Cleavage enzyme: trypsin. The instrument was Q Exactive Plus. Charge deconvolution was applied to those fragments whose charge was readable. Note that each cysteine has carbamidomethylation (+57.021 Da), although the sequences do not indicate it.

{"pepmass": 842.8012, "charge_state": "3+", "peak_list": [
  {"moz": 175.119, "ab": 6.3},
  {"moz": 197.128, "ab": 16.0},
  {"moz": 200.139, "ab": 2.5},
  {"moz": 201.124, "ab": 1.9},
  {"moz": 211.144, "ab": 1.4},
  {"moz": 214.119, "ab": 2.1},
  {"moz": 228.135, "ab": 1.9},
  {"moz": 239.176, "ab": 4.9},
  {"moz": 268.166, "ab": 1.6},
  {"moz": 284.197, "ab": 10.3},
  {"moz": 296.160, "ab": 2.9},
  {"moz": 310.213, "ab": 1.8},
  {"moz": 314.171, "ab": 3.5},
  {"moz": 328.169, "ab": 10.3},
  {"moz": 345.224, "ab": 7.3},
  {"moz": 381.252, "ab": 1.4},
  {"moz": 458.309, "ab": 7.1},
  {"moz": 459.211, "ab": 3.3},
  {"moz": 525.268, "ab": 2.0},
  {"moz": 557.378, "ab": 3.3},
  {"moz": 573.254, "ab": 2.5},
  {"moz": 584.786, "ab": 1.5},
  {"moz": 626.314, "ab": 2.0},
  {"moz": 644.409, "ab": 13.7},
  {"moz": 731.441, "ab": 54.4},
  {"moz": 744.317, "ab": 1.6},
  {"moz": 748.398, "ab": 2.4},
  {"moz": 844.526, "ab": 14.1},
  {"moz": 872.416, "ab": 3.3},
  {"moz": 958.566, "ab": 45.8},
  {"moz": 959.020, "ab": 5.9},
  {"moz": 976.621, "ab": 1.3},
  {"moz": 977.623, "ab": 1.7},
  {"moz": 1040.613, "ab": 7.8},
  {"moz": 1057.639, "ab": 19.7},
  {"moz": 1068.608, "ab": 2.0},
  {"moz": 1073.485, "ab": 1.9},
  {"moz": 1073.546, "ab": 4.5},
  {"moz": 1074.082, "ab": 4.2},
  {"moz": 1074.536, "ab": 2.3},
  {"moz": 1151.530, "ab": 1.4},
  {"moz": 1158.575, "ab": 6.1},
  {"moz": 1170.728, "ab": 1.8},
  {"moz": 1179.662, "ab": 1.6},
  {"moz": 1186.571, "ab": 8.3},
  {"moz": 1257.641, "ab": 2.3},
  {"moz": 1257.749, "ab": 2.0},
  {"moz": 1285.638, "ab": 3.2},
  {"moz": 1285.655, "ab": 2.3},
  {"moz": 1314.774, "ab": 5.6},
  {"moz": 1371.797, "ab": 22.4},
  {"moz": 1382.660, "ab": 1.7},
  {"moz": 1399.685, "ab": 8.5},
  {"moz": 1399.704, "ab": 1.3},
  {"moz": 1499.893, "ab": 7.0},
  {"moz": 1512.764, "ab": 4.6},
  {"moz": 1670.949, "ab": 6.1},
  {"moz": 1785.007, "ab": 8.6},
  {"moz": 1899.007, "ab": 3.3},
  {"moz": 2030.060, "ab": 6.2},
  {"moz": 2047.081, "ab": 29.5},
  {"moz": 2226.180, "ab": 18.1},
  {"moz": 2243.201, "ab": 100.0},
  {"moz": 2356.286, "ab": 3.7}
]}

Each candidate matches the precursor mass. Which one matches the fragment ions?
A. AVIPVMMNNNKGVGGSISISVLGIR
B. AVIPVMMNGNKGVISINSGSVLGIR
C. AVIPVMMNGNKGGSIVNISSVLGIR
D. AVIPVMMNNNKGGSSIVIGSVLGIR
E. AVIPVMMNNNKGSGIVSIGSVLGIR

AVIPVMMNGNKGGSIVNISSVLGIR, candidate C. Number of matched b and y ions: 15 for A, 15 for B, 21 for C, 14 for D and 15 for E.

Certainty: firm
Peak labels:
175.119 y(1)
197.128 int. PV
200.139 int. NI-28
201.124 int. SI
211.144 int. IP
214.119 int. VN
228.135 int. NI
284.197 b(3)
310.213 int. VIP
328.169 int. PVM
345.224 y(3)
381.252 b(4)
458.309 y(4)
459.211 int. PVMM
557.378 y(5)
573.254 int. PVMMN
644.409 y(6)
731.441 y(7)
844.526 y(8)
958.566 y(9)
1040.613 y(10)-17
1057.639 y(10)
1170.728 y(11)
1257.749 y(12)
1314.774 y(13)
1371.797 y(14)
1499.893 y(15)
1670.949 y(17)
1785.007 y(18)
1899.007 y(19)-17
2030.060 y(20)-17
2047.081 y(20)
2226.180 y(22)-17
2243.201 y(22)
2356.286 y(23)